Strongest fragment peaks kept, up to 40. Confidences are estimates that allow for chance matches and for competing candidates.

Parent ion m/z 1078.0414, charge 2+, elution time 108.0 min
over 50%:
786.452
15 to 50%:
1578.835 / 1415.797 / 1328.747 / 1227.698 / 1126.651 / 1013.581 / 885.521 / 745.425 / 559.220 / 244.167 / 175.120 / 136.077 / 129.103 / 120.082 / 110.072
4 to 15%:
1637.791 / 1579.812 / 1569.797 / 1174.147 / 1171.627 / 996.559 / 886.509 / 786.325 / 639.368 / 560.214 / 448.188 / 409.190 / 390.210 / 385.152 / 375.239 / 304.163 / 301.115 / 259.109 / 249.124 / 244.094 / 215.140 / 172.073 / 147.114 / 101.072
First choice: EFGNEYSTTIQVPSQVLSR (prob. 99%)
Molecular formula: C94H147N25O33; Cleavages seen: 11 of 18; From protein: K Homology domain-containing protein (CAALFM_C111860WA, A0A1D8PF90); Protein positions: 643-661; Organism: Candida albicans; Order not fixed by the main ion series: E1-N4, P13-V16, L17-S18
Peak assignments: {"175.12": "y1", "375.24": "y3", "786.45": "y7", "885.52": "y8", "1013.58": "y9", "1126.65": "y10", "1227.70": "y11", "1328.75": "y12", "1415.80": "y13", "1578.84": "y14", "448.19": "b4", "996.56": "y9-NH3", "259.11": "b2-H2O", "559.22": "b5-H2O", "249.12": "a2", "172.07": "internal GN", "215.14": "internal TI", "244.09": "internal NE", "301.12": "internal GNE", "101.07": "imm Q", "120.08": "imm F", "136.08": "imm Y"}

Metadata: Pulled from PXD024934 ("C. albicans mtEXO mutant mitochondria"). Source species: Candida albicans. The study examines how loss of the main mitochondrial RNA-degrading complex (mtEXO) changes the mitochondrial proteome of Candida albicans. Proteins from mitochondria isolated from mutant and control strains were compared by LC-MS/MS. Sample details: material: isolated mitochondria; extract: FASP trypsin digest. Proteolytic enzyme: trypsin. Instrument used: LTQ Orbitrap Elite. Fragmentation used: HCD.